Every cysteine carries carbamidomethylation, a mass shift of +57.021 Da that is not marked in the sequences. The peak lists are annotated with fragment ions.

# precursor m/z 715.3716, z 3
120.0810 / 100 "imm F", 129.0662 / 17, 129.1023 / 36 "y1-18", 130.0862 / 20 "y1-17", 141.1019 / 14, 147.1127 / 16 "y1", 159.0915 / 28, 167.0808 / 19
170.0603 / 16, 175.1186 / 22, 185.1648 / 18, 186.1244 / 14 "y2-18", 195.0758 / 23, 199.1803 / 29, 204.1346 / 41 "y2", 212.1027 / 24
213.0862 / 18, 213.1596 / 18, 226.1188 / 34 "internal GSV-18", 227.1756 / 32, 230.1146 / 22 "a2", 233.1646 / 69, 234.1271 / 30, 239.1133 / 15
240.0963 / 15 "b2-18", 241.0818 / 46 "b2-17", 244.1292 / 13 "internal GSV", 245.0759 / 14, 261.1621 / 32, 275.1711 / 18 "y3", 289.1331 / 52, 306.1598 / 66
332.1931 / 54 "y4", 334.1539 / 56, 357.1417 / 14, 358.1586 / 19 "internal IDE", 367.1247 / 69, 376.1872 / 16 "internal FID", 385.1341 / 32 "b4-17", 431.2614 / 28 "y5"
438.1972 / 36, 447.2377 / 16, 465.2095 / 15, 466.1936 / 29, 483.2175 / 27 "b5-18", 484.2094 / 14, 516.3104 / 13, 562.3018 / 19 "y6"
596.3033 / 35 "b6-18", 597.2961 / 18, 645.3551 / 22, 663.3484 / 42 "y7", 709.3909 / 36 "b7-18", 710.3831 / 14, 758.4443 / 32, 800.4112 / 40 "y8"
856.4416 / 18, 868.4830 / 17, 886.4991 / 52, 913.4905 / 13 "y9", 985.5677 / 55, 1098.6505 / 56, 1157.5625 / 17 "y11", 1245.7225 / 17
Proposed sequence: QEGSVILFIDELHTMVGAGK (very strong, 99%)
Modifications: none | Error: -2.5 ppm | Matched intensity: 40% | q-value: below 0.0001 | Protein match: Chaperone protein ClpB (clpB, B4EUX6) | Protein positions: 269-288 | Measured neutral mass: 2143.093 Da | Order taken from the database: Q1-I9, D10-E11

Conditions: The study covers Candida albicans and Proteus mirabilis HI4320. The sample: strain: HI4320; medium: KBM cell culture medium; treatment: none (unconditioned medium); time: 5 h. Proteins were subjected to digestion with trypsin. Analysis was carried out on Q Exactive HF.